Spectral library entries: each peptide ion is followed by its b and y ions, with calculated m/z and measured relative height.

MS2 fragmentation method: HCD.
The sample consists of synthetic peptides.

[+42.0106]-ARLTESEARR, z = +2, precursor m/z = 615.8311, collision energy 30
175.119 → 1000 (y1), 270.156 → 100 (b2), 383.240 → 20 (b3), 402.257 → 90 (y3), 481.257 → 10 (y8++), 484.288 → 10 (b4), 528.775 → 170 (b9++), 559.307 → 20 (y9++), 613.330 → 110 (b5), 618.332 → 60 (y5),
700.362 → 10 (b6), 829.405 → 140 (b7), 848.422 → 10 (y7), 900.442 → 40 (b8), 961.506 → 30 (y8), 1056.543 → 320 (b9)

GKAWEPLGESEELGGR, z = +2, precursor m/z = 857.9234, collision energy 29
175.119 → 20 (y1), 186.124 → 100 (b2), 257.161 → 80 (b3), 289.162 → 30 (y3), 402.246 → 40 (y4), 443.240 → 80 (b4), 531.289 → 30 (y5), 572.283 → 310 (b5), 660.331 → 20 (y6), 747.363 → 80 (y7),
782.420 → 30 (b7), 829.413 → 10 (y15++), 839.441 → 10 (b8), 876.406 → 30 (y8), 933.427 → 140 (y9), 968.484 → 10 (b9), 1046.511 → 40 (y10), 1143.564 → 1000 (y11), 1272.607 → 210 (y12), 1458.686 → 130 (y13),
1529.723 → 80 (y14)

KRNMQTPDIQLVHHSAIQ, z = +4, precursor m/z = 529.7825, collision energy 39
147.076 → 1000 (y1), 260.160 → 60 (y2), 265.647 → 20 (b4++), 285.203 → 20 (b2), 380.200 → 60 (b6++), 428.727 → 20 (b7++), 486.240 → 270 (b8++), 521.280 → 30 (b13+++), 530.287 → 110 (b4), 542.782 → 90 (b9++),
555.289 → 40 (y5), 566.967 → 20 (b14+++), 595.977 → 40 (b15+++), 606.811 → 100 (b10++), 611.309 → 20 (y16+++), 657.351 → 20 (b17+++), 658.345 → 80 (b5), 663.353 → 70 (b11++), 692.347 → 40 (y6), 712.888 → 30 (b12++),
759.393 → 90 (b6), 781.417 → 80 (b13++), 971.473 → 90 (b8), 1212.615 → 10 (b10), 1424.768 → 10 (b12)

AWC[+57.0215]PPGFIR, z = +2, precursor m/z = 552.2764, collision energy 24
258.124 → 320 (b2), 295.176 → 20 (y5++), 343.703 → 80 (y6++), 418.154 → 340 (b3), 423.718 → 460 (y7++), 516.758 → 20 (y8++), 589.346 → 80 (y5), 686.398 → 1000 (y6), 846.429 → 400 (y7)

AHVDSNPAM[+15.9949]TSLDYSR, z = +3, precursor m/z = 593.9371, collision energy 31
175.119 → 40 (y1), 209.103 → 180 (b2), 262.151 → 20 (y2), 308.172 → 80 (b3), 312.640 → 40 (b6++), 361.167 → 210 (b7++), 396.685 → 120 (b8++), 423.199 → 50 (b4), 425.214 → 190 (y3), 470.203 → 50 (b9++),
494.724 → 10 (y8++), 510.231 → 50 (b5), 540.241 → 190 (y4), 578.769 → 70 (y10++), 624.274 → 1000 (b6), 653.325 → 200 (y5), 721.326 → 20 (b7), 740.357 → 240 (y6), 792.363 → 150 (b8), 841.405 → 380 (y7),
939.399 → 30 (b9), 988.440 → 310 (y8), 1059.478 → 20 (y9)

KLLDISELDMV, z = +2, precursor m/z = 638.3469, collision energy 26
118.086 → 120 (y1), 249.127 → 220 (y2), 355.270 → 40 (b3), 400.232 → 40 (b7++), 514.287 → 70 (b9++), 579.807 → 50 (b10++), 583.381 → 150 (b5), 670.413 → 40 (b6), 693.312 → 50 (y6), 799.456 → 170 (b7),
912.540 → 170 (b8), 1027.567 → 1000 (b9), 1158.608 → 230 (b10)

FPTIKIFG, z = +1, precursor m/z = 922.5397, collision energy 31
245.128 → 300 (b2), 346.176 → 800 (b3), 459.260 → 410 (b4), 464.287 → 420 (y4), 587.355 → 750 (b5), 700.439 → 1000 (b6), 847.508 → 260 (b7)

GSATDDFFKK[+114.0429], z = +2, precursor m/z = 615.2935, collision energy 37
145.061 → 220 (b2), 216.098 → 50 (b3), 261.156 → 540 (y1), 317.146 → 80 (b4), 389.251 → 1000 (y2), 536.319 → 490 (y3), 683.388 → 280 (y4), 798.414 → 270 (y5), 913.441 → 290 (y6), 1014.489 → 170 (y7),
1085.526 → 30 (y8)

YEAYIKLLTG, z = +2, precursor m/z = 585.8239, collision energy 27
177.087 → 300 (y2), 293.113 → 1000 (b2), 364.150 → 390 (b3), 439.771 → 30 (y8++), 527.214 → 90 (b4), 531.350 → 200 (y5), 640.298 → 50 (b5), 644.434 → 290 (y6), 807.497 → 230 (y7), 878.535 → 630 (y8),
881.477 → 130 (b7), 994.561 → 160 (b8), 1007.577 → 90 (y9)

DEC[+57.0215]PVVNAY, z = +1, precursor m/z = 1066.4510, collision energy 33
182.081 → 20 (y1), 245.077 → 180 (b2), 253.118 → 50 (y2), 367.161 → 30 (y3), 405.107 → 1000 (b3), 466.230 → 30 (y4), 502.160 → 220 (b4), 601.229 → 230 (b5), 662.351 → 110 (y6), 700.297 → 60 (b6),
822.381 → 10 (y7), 885.377 → 40 (b8)

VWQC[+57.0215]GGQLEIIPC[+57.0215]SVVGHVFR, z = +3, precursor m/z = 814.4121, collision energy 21
175.119 → 40 (y1), 286.155 → 490 (b2), 414.214 → 350 (b3), 421.256 → 80 (y3), 579.298 → 1000 (y10++), 615.336 → 100 (y5), 631.266 → 70 (b5), 635.840 → 110 (y11++), 692.382 → 80 (y12++), 756.903 → 110 (y13++),
813.445 → 200 (y14++), 905.985 → 120 (y16++), 934.496 → 480 (y17++), 1014.511 → 810 (y18++), 1058.472 → 170 (b9), 1078.541 → 830 (y19++), 1157.588 → 710 (y10), 1171.556 → 240 (b10), 1284.641 → 150 (b11)

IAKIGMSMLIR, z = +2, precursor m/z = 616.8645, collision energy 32
175.119 → 100 (y1), 185.128 → 50 (b2), 288.203 → 20 (y2), 313.223 → 140 (b3), 401.287 → 20 (y3), 426.307 → 240 (b4), 483.329 → 30 (b5), 524.804 → 390 (y9++), 532.328 → 20 (y4), 560.323 → 170 (y10++),
614.369 → 10 (b6), 619.360 → 100 (y5), 750.400 → 90 (y6), 807.422 → 1000 (y7), 920.506 → 660 (y8), 1048.601 → 100 (y9), 1119.638 → 30 (y10)